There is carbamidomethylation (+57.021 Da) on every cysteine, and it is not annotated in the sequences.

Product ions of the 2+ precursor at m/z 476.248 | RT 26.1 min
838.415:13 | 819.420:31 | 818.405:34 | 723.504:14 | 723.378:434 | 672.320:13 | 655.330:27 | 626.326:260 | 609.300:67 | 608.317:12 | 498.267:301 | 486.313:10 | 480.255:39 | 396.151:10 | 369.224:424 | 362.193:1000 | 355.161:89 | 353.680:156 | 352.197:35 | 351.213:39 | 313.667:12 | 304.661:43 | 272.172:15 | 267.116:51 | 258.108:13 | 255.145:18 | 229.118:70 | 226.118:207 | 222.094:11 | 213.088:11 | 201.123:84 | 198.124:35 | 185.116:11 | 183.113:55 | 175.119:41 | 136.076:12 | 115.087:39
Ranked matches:
1) LDPQEPPR - high, 99%
Mods: none
Calculated monoisotopic mass: 950.4821 Da
Matched intensity: 91%
Stretches of unproven order: L1-D2
What each peak is:
* 175.119 = y1
* 272.172 = y2
* 369.224 = y3
* 498.267 = y4
* 626.326 = y5
* 313.667 = y5++
* 723.378 = y6
* 362.193 = y6++
* 229.118 = b2
* 255.145 = y2-NH3
* 351.213 = y3-H2O
* 352.197 = y3-NH3
* 480.255 = y4-H2O
* 608.317 = y5-H2O
* 609.300 = y5-NH3
* 304.661 = y5-H2O++
* 353.680 = y6-NH3++
* 201.123 = a2
* 198.124 = PQ-CO internal
* 213.088 = DP internal
* 226.118 = PQ internal
* 258.108 = QE internal
* 355.161 = PQE internal

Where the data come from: Organism(s): Homo sapiens. Fragmentation type: HCD.